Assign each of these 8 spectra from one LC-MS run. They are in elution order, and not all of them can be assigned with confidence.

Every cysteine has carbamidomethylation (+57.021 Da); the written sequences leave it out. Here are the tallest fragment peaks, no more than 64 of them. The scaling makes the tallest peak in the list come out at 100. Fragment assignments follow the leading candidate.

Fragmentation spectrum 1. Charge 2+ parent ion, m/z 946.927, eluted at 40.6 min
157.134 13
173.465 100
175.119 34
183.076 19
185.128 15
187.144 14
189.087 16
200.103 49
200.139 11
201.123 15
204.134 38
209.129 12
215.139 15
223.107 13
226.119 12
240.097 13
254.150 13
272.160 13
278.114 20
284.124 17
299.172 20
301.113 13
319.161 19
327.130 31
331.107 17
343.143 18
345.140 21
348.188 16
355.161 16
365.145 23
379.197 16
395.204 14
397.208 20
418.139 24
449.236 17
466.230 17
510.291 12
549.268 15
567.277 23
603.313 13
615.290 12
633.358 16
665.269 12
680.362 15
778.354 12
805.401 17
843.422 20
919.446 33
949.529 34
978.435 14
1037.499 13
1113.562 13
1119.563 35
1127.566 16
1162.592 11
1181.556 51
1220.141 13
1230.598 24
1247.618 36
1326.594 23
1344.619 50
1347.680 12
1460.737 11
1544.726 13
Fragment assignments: 204.134 -> y2 +GK, 319.161 -> y3 +D, 466.230 -> y4 +F, 567.277 -> y5 +T, 680.362 -> y6 +I, 843.422 -> y7 +Y, 1037.499 -> y9 +GH, 1181.556 -> y11 +GS, 1344.619 -> y12 +Y, 1544.726 -> y14 +SI, 189.087 -> b2 +ST, 549.268 -> y5-H2O, 331.107 -> b3-H2O, 418.139 -> b4-H2O, 365.145 -> int YGSG
Peptide call: STCSIYGSGHYITFDGK, probability 99%

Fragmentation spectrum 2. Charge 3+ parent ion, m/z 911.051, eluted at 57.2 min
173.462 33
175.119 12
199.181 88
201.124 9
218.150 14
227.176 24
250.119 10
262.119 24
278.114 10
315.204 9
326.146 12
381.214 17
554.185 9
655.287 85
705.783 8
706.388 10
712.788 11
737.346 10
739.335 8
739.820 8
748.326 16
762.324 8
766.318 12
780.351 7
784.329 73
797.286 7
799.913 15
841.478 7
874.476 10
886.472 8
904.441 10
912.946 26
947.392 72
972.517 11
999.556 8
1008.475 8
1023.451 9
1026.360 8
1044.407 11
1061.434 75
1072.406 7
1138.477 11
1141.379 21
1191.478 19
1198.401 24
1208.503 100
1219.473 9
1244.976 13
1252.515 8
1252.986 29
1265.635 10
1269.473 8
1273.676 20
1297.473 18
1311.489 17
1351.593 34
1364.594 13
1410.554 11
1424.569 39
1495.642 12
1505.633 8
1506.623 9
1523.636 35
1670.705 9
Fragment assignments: 218.150 -> y2 +AK, 381.214 -> y3 +Y, 655.287 -> y6 +GGC, 784.329 -> y7 +E, 947.392 -> y8 +Y, 1061.434 -> y9 +N, 1208.503 -> y10 +F, 1364.594 -> y12 +GV, 739.820 -> y13(2+) +N, 1252.986 -> y22(2+), 227.176 -> b2 +LI, 780.351 -> b7, 1023.451 -> b9 +GW, 1138.477 -> b10 +D, 1424.569 -> b13 +DNG, 712.788 -> b13(2+), 1523.636 -> b14 +V, 762.324 -> b14(2+), 1670.705 -> b15 +F, 201.124 -> y2-NH3, 766.318 -> y7-H2O, 1044.407 -> y9-NH3, 1191.478 -> y10-NH3, 1505.633 -> b14-H2O, 1506.623 -> b14-NH3, 199.181 -> a2, 1495.642 -> a14, 250.119 -> int NY-CO, 262.119 -> int FN, 278.114 -> int NY
Peptide call: LIGDDEHGWDDNGVFNYEGGCYAK, probability 99%

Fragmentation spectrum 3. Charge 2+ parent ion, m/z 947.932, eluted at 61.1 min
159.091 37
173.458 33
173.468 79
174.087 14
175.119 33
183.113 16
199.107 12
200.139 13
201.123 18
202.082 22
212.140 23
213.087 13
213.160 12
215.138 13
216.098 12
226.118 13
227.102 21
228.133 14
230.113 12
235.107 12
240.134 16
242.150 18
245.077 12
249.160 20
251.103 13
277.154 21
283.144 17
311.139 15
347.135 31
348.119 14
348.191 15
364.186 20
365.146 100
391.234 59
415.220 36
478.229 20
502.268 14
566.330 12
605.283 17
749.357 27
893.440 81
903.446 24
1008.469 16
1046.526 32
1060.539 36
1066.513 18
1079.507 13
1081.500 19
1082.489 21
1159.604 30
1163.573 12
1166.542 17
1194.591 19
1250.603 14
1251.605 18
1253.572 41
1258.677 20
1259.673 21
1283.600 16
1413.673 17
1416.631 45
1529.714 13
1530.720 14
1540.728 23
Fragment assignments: 391.234 -> y3 +PFK, 893.440 -> y7, 1008.469 -> y8 +D, 1079.507 -> y9 +A, 1166.542 -> y10 +S, 1253.572 -> y11 +S, 1416.631 -> y12 +Y, 1529.714 -> y13 +L, 202.082 -> b2 +NS, 365.146 -> b3 +Y, 478.229 -> b4 +L, 277.154 -> y2-NH3, 502.268 -> y4-H2O, 347.135 -> b3-H2O, 348.119 -> b3-NH3, 174.087 -> a2, 364.186 -> int SYL, 1530.720 -> y13 13C
Peptide call: NSYLYSSADPEFEPFK as its M+1 isotope, probability 99%

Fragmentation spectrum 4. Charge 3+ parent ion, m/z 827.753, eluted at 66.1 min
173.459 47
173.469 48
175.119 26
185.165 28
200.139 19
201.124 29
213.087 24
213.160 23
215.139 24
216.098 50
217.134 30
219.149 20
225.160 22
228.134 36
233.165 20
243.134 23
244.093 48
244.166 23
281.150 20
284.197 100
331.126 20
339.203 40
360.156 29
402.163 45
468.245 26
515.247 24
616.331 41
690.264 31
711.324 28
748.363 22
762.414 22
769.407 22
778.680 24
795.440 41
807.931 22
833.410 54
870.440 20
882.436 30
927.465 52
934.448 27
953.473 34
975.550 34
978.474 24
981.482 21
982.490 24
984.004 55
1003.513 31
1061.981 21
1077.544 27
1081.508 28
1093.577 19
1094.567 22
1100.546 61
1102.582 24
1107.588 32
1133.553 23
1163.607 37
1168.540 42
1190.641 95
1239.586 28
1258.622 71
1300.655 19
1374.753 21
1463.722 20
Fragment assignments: 616.331 -> y6, 1163.607 -> y10, 1463.722 -> y12 +NW, 870.440 -> y14(2+) +YL, 927.465 -> y15(2+) +N, 984.004 -> y16(2+) +L, 402.163 -> b4, 515.247 -> b5 +I
Peptide call: ASQDILNYLNWYQQKPDGTVK, probability 40%

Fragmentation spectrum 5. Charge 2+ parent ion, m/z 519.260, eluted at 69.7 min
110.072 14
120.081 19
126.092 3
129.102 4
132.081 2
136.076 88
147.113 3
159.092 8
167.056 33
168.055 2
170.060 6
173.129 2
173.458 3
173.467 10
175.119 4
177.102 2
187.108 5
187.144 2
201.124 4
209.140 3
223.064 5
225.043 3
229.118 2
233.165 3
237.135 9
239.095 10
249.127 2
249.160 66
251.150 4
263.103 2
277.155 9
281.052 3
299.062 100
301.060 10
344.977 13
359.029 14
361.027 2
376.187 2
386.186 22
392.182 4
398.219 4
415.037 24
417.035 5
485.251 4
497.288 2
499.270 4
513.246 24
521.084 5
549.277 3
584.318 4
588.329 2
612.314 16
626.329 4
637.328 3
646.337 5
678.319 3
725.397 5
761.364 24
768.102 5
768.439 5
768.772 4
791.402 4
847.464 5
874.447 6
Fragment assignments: 249.127 -> y2 +VM, 386.186 -> y3 +H, 499.270 -> y4 +I, 646.337 -> y5 +F, 761.364 -> y6 +D, 874.447 -> y7 +L, 277.155 -> b2 +YL, 392.182 -> b3 +D, 249.160 -> a2, 376.187 -> int LDF, 398.219 -> int FIH, 497.288 -> int FIHV, 513.246 -> int DFIH, 110.072 -> imm. H, 120.081 -> imm. F, 136.076 -> imm. Y
Peptide call: YLDFIHVM, probability 90%

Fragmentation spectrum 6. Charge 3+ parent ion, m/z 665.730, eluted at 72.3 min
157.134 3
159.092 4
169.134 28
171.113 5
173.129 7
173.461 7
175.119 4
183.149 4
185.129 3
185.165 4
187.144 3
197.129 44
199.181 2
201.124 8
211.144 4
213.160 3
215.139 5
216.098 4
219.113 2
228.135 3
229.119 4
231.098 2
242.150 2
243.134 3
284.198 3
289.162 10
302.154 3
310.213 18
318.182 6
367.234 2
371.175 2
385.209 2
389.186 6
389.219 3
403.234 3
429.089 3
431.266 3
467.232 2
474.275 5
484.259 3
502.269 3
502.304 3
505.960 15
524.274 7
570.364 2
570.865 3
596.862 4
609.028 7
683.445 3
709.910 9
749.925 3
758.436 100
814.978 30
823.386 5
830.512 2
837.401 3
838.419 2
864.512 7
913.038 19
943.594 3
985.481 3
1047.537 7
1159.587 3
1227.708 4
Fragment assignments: 175.119 -> y1 +R, 289.162 -> y3 +GG, 596.862 -> y11(2+), 709.910 -> y13(2+) +PE, 758.436 -> y14(2+) +P, 814.978 -> y15(2+) +I, 864.512 -> y16(2+) +V, 913.038 -> y17(2+) +P, 609.028 -> y17(3+), 171.113 -> b2 +AV, 367.234 -> b4 +PV, 749.925 -> y14-NH3(2+), 169.134 -> int VP-CO, 183.149 -> int IP-CO, 185.165 -> int VI-CO, 197.129 -> int VP, 201.124 -> int LD-CO, 211.144 -> int IP, 213.160 -> int VI, 215.139 -> int EL-CO, 229.119 -> int LD, 243.134 -> int EL, 310.213 -> int PVI
Peptide call: AVPVIPPELRPLVPLDGGR, probability 90%

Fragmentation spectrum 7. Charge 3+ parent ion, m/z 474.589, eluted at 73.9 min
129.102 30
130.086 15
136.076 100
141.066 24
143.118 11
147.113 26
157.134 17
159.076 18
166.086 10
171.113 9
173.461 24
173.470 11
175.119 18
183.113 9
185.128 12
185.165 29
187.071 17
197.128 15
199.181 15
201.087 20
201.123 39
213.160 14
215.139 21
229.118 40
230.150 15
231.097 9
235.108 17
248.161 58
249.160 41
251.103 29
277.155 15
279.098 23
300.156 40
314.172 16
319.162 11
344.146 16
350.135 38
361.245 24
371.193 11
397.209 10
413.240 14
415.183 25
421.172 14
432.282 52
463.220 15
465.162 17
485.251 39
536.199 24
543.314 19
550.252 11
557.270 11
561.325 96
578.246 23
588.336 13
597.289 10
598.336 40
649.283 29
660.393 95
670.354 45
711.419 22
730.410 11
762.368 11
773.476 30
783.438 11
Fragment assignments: 147.113 -> y1 +K, 248.161 -> y2 +T, 361.245 -> y3 +L, 432.282 -> y4 +A, 561.325 -> y5 +E, 660.393 -> y6 +V, 773.476 -> y7 +L, 187.071 -> b2 +AD, 300.156 -> b3 +I, 415.183 -> b4 +D, 578.246 -> b5 +Y, 649.283 -> b6 +A, 762.368 -> b7 +L, 129.102 -> y1-H2O, 130.086 -> y1-NH3, 230.150 -> y2-H2O, 543.314 -> y5-H2O, 159.076 -> a2, 550.252 -> a5, 157.134 -> int AL-CO, 185.128 -> int AL, 185.165 -> int LV-CO, 197.128 -> int LT-H2O, 201.087 -> int EA, 201.123 -> int DI-CO, 213.160 -> int LV, 215.139 -> int LT, 229.118 -> int DI, 235.108 -> int YA, 251.103 -> int DY-CO, 279.098 -> int DY, 314.172 -> int EAL, 344.146 -> int DID, 350.135 -> int DYA, 413.240 -> int ALVE, 463.220 -> int IDYA, 136.076 -> imm. Y
Peptide call: ADIDYALVEALTK, probability 75%

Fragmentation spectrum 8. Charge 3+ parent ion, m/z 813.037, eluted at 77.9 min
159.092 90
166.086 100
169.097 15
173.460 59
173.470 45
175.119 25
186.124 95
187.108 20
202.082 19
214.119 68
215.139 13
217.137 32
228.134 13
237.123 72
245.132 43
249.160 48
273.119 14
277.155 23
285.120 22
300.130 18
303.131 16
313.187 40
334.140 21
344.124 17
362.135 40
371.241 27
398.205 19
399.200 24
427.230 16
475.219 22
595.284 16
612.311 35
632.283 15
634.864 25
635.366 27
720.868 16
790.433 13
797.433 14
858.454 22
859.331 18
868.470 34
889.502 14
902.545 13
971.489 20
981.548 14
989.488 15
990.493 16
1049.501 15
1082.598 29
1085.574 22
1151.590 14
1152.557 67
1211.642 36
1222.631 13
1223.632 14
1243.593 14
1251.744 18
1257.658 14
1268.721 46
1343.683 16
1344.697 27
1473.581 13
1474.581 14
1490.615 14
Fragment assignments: 166.086 -> y1 +F, 237.123 -> y2 +A, 214.119 -> b2 +NV, 313.187 -> b3 +V, 427.230 -> b4 +N, 612.311 -> b6 +GQ, 1243.593 -> b11, 595.284 -> b6-NH3, 186.124 -> a2, 300.130 -> int NGQ, 399.200 -> int VNGQ, 632.283 -> int PFSNW, 159.092 -> imm. W
Peptide call: NVVNGQPFSNWWDNNSNQVAF, probability 90%

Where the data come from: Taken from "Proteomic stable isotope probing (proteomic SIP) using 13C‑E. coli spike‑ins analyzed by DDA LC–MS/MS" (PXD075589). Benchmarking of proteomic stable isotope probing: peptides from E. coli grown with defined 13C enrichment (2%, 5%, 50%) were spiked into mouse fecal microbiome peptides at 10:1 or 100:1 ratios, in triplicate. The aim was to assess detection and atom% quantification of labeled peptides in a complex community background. Sample conditions: organism: mouse gut microbiome with Escherichia coli spike-in; material: feces peptides spiked with E. coli peptides; treatment: 13C-labeled E. coli peptide spike-in; dose: 2 atom% 13C. For digestion, trypsin was used. Recorded with HCD fragmentation (instrument: Orbitrap Fusion).